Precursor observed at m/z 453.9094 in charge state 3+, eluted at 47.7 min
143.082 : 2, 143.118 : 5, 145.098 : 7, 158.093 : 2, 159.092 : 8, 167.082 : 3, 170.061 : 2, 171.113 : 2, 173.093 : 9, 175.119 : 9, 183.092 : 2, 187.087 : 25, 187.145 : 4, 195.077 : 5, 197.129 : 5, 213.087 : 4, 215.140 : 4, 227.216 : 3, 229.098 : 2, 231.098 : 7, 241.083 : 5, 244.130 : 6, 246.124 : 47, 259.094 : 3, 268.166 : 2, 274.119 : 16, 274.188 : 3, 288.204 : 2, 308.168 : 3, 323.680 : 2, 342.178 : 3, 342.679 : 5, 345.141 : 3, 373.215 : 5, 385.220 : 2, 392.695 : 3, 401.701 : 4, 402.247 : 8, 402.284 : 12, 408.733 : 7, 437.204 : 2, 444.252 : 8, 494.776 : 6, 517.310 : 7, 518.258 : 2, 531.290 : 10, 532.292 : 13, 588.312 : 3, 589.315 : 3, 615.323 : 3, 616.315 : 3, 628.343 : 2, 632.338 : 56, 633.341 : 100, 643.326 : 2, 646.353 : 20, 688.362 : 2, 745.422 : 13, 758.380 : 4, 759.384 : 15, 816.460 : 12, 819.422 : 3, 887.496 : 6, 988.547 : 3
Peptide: EELTAAVEDVRK (near certain)
Modifications: none
Chemical formula: C57H98N16O22
Calculated mass: 1358.7042 Da
Precursor error: +1.6 ppm
Cleavages seen: 8 of 11
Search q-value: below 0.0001
Protein match: Catenin alpha-1 (ctnna1, Q9PVF8)
Residues: 88-99
Species: Danio rerio
Precursor neutral mass: 1358.706 Da
Stretches of unproven order: V10-K12
Annotation: 402.284 (y3), 517.310 (y4), 646.353 (y5), 323.680 (y5++), 745.422 (y6), 373.215 (y6++), 816.460 (y7), 408.733 (y7++), 887.496 (y8), 444.252 (y8++), 988.547 (y9), 494.776 (y9++), 259.094 (b2), 628.343 (y5-H2O), 241.083 (b2-H2O), 231.098 (a2), 244.130 (internal TAA)

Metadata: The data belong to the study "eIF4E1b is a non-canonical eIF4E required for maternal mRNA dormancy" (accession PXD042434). Sample: Danio rerio. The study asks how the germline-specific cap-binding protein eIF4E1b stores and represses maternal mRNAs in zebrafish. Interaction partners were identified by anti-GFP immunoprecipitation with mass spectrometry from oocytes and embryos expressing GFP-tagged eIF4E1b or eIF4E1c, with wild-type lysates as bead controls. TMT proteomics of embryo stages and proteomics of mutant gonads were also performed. enzyme=trypsin. Dissociation method: HCD.